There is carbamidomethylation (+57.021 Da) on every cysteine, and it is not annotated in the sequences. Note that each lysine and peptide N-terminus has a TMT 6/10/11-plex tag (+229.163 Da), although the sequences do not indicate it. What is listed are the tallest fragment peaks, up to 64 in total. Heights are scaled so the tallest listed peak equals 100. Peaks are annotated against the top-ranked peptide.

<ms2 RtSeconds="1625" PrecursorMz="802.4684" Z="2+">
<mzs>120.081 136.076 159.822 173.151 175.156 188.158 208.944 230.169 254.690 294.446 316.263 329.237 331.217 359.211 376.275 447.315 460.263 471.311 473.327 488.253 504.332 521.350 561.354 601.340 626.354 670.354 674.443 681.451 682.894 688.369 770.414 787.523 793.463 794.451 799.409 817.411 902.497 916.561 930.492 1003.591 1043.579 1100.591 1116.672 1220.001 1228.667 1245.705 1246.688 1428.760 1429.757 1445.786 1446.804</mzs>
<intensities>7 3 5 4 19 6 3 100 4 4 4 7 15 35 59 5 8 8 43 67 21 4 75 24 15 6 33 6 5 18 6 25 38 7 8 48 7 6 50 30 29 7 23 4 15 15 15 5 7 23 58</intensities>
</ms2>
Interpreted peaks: 230.169 is cleaved tag, 331.217 is a1, 359.211 is b1, 376.275 is y1, 460.263 is a2, 488.253 is b2, 504.332 is y2, 561.354 is y3, 601.340 is b3, 670.354 is b4-H2O, 674.443 is y4, 688.369 is b4, 787.523 is y5, 793.463 is prec-H2O^2, 799.409 is b5-H2O, 817.411 is b5, 902.497 is a6, 916.561 is y6, 930.492 is b6, 1003.591 is y7, 1043.579 is b7, 1100.591 is b8, 1116.672 is y8, 1228.667 is b9, 1245.705 is y9
Candidate peptides:
1. EELSELLGQK | near certain
PTMs: only the fixed ones; Chemical formula: C65[13C]8H124N14[15N]2O23; Calculated monoisotopic mass: 1602.9234 Da; Share of listed intensity explained: 73%; Bond coverage: 9 of 9; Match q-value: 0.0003; Observed mass: 1602.922 Da

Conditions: Species of origin: Qipengyuania flava. Experimental condition: strain: 21-3; genome: CP032228; material: cells; genotype: wild type; medium: 2216E marine broth in artificial seawater. Peptides were generated by digestion with trypsin. Peptides were fragmented with HCD and the spectra were recorded on Q Exactive Plus.